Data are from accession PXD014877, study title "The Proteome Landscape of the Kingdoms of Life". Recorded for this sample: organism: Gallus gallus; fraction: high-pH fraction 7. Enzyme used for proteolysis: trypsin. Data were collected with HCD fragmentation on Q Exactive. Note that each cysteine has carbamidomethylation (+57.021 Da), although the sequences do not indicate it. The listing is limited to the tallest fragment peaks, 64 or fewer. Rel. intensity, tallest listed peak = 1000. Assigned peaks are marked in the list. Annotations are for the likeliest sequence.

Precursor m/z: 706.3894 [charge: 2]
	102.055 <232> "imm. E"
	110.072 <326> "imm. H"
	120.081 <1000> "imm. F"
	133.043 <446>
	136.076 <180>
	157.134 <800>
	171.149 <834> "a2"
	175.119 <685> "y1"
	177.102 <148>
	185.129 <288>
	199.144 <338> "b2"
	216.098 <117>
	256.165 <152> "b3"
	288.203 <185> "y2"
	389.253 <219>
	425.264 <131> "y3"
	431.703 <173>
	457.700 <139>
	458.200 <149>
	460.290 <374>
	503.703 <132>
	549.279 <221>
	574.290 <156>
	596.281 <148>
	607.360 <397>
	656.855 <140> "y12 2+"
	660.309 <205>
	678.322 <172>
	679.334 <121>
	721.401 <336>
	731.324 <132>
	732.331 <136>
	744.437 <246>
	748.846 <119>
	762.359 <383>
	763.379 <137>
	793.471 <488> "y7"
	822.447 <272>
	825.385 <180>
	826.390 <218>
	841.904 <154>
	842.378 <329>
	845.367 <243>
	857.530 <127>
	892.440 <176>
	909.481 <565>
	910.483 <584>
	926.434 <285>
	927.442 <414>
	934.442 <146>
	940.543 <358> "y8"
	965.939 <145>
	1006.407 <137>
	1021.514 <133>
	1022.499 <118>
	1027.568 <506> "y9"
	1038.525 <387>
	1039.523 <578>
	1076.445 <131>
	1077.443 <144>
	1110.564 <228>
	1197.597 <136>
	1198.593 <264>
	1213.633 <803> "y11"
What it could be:
1. VVGESFSPALHLR, 0.99
Formula: C64H102N18O18
Backbone bonds with an ion: 9 of 12
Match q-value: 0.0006
Protein: Serine palmitoyltransferase 1 (SPTLC1, A0A8V0Y257)
Location: 386-398
Taxon: Gallus gallus
Neutral mass: 1410.764 Da
Order not fixed by the main ion series: S7-L10